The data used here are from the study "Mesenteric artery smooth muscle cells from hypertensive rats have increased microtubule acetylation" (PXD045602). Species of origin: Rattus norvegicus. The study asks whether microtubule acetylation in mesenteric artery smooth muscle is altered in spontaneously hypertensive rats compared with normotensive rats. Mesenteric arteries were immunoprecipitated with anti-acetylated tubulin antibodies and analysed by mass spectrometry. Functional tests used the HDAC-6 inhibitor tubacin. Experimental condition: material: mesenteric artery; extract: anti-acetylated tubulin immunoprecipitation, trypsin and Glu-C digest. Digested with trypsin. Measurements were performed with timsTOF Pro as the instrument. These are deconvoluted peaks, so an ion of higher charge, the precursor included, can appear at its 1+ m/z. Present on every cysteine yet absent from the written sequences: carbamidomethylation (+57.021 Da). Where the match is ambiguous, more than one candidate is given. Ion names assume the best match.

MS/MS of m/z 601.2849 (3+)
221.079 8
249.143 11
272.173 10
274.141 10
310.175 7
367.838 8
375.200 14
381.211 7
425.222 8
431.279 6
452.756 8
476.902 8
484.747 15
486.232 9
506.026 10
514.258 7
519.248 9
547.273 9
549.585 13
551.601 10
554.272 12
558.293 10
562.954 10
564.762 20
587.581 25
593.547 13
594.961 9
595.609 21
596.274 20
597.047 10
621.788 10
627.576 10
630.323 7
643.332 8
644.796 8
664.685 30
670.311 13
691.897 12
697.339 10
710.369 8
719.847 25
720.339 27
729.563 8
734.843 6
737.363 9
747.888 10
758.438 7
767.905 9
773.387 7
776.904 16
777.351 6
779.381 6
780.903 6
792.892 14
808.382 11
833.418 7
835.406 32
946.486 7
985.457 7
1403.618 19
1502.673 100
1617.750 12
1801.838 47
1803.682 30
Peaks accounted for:
- y9(2+), 484.747
- y10(2+) +C, 564.762
- y12 +M[+15.9949]Q, 1403.618
- y13 +V, 1502.673
- y14(2+) +I, 808.382
- a2, 272.173
- precursor-NH3(3+), 595.609
- precursor, 1801.838
Potential peptides: {"WIVM[+15.9949]QCGPDVGRPDR": "tentative, 60%", "another sequence or form": "tentative, 40%"}
Neutral mass: 1800.833 Da